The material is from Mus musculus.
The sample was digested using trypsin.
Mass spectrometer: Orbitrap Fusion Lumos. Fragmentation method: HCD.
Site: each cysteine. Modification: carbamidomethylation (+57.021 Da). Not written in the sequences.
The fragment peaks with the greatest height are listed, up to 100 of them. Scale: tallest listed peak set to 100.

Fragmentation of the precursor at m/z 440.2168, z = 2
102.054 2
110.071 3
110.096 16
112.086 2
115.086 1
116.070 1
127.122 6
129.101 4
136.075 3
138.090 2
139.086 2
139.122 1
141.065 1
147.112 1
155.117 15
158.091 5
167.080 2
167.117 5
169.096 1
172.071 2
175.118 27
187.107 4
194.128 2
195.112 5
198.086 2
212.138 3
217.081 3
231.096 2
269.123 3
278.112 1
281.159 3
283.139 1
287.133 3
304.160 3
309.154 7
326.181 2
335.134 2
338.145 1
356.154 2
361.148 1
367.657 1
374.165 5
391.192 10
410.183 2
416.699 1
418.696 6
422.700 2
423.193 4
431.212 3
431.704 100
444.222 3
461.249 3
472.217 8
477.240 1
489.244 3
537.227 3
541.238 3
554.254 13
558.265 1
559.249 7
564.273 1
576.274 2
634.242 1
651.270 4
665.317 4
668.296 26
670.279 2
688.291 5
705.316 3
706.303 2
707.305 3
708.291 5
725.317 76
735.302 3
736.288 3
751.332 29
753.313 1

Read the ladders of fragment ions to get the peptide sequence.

Taking the precursor at m/z 440.2168 with its charge of 2+, we get a neutral mass of 878.419 Da.

y ladder, starting at 19.018 for water plus a proton, read from the C-terminus:
y1 175.118: +156.100 = R
y2 304.160: +129.042 = E
y3 391.192: +87.032 = S
y4 554.254: +163.062 = Y
y5 668.296: +114.042 = N
y6 725.317: +57.021 = G
Delta mass, final y ion to intact peptide (MH+): 154.11 = K with the terminal +26.02

b fragments, read from the N-terminus, starting with one proton (1.007):
b1 155.117: +154.110 = K with the terminal +26.02
b2 212.138: +57.021 = G
b3 326.181: +114.043 = N
b4 489.244: +163.063 = Y
b5 576.274: +87.030 = S
b6 705.316: +129.042 = E
The gap from the last b ion to the whole peptide (MH+, less water) is 156.10, which corresponds to R

The peptide (+26)-KGNYSER is the match, with a theoretical mass of 878.425 Da.

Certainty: 0.90
Fragment assignments:
- y1, 175.118
- y2, 304.160
- y3, 391.192
- y4, 554.254
- y5, 668.296
- y6, 725.317
- b1, 155.117
- b2, 212.138
- b3, 326.181
- b4, 489.244
- b5, 576.274
- b6, 705.316
- y1-NH3, 158.091
- y2-NH3, 287.133
- y3-NH3, 374.165
- y4-NH3, 537.227
- y5-NH3, 651.270
- y6-H2O, 707.305
- y6-NH3, 708.291
- b2-H2O, 194.128
- b2-NH3, 195.112
- b3-NH3, 309.154
- b4-NH3, 472.217
- b5-H2O, 558.265
- b5-NH3, 559.249
- b6-NH3, 688.291
- a1, 127.122
- a4, 461.249
- p-H2O++, 431.212
- p-NH3++, 431.704
- internal GN, 172.071
- internal SE, 217.081
- internal NY, 278.112
- internal GNY, 335.134
- Imm-E, 102.054
- Imm-R-NH3, 112.086
- Imm-Y, 136.075